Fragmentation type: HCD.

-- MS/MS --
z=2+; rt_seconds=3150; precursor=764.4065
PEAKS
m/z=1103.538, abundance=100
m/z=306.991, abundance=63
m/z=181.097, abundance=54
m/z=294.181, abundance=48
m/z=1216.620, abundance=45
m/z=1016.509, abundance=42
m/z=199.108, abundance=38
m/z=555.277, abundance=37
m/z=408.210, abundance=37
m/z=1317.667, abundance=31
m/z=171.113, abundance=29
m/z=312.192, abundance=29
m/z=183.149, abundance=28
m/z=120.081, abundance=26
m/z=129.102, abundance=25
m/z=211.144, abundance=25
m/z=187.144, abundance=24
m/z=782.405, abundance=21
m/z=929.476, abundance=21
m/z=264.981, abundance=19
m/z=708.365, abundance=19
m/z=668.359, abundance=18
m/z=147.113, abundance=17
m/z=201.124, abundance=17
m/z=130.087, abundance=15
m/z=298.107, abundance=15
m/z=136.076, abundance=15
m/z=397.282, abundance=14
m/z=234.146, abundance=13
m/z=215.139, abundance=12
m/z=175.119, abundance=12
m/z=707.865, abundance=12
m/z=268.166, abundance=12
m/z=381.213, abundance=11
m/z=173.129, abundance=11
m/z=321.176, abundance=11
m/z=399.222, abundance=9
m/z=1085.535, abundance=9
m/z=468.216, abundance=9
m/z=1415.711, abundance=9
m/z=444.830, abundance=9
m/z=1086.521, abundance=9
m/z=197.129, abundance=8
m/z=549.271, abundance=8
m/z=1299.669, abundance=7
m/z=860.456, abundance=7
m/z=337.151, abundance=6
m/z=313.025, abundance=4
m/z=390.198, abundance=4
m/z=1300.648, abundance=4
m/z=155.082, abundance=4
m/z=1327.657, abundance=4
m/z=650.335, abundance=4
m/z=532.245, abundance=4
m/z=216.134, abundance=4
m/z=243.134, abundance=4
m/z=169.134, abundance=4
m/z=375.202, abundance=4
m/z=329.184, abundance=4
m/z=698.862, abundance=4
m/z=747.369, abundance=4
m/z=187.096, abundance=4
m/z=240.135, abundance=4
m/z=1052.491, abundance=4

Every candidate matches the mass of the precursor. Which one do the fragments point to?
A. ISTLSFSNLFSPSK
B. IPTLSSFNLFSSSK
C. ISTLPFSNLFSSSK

Choice B (IPTLSSFNLFSSSK).

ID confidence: 0.99
Interpreted peaks: 120.081 is imm. F; 129.102 is y1-H2O; 130.087 is y1-NH3; 147.113 is y1; 171.113 is internal PT-CO; 173.129 is internal LS-CO; 181.097 is internal PT-H2O; 183.149 is a2; 187.144 is internal TL-CO; 197.129 is internal TL-H2O; 199.108 is internal PT; 201.124 is internal LS; 211.144 is b2; 215.139 is internal TL; 216.134 is y2-H2O; 234.146 is y2; 294.181 is b3-H2O; 312.192 is b3; 321.176 is y3; 375.202 is internal FNL; 390.198 is y4-H2O; 399.222 is internal PTLS; 408.210 is y4; 555.277 is y5; 650.335 is y12-H2O^2; 668.359 is y6; 698.862 is y13-H2O^2; 707.865 is y13^2; 708.365 is y13^2 M+1; 782.405 is y7; 860.456 is b8; 929.476 is y8; 1016.509 is y9; 1085.535 is y10-H2O; 1086.521 is y10-NH3; 1103.538 is y10; 1216.620 is y11; 1299.669 is y12-H2O; 1300.648 is y12-NH3; 1317.667 is y12